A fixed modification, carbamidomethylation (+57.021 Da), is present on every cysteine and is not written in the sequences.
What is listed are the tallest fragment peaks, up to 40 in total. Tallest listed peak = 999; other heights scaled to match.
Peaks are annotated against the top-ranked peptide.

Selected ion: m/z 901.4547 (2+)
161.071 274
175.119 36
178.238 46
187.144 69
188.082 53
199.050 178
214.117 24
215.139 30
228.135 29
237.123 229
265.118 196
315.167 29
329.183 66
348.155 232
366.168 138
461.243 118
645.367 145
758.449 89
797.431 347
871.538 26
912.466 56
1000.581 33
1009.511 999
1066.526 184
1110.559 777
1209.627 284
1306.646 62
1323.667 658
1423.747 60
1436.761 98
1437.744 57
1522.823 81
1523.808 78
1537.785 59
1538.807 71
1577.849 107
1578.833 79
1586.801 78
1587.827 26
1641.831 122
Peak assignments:
y1	175.12
y6	797.43
y7	912.47
y8	1009.51
y9	1110.56
y10	1209.63
y11	1323.67
y12	1436.76
b2	265.12
b3	366.17
y11-NH3	1306.65
b3-H2O	348.16
b4-H2O	461.24
a2	237.12
internal TI-CO	187.14
internal NV	214.12
internal TI	215.14
internal IN	228.14
internal NVT	315.17
internal TIN	329.18
Call: TYTINVTPDFFSQLR
Confidence: highly likely, 90%
Molecular formula: C83H124N20O25 | Calculated monoisotopic mass: 1800.9046 Da | Bond coverage: 9 of 14 | Protein match: Coiled-coil domain-containing protein AGAP005037 isoform X1 (LOC113504335, A0A7E5WNY7) | Location: 1166-1180 | Species: Trichoplusia ni | Order taken from the database: T1-Y2, F10-L14

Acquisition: The study covers Spodoptera frugiperda and Trichoplusia ni. Sample details: strain: High Five; material: cells; extract: tryptic peptides, high pH reversed-phase prefractionated; method: MaxQuant Andromeda peak list, HCD FTMS. The proteins underwent trypsin digestion. Processing: isotope clusters collapsed and converted to charge 1; other peaks left as measured.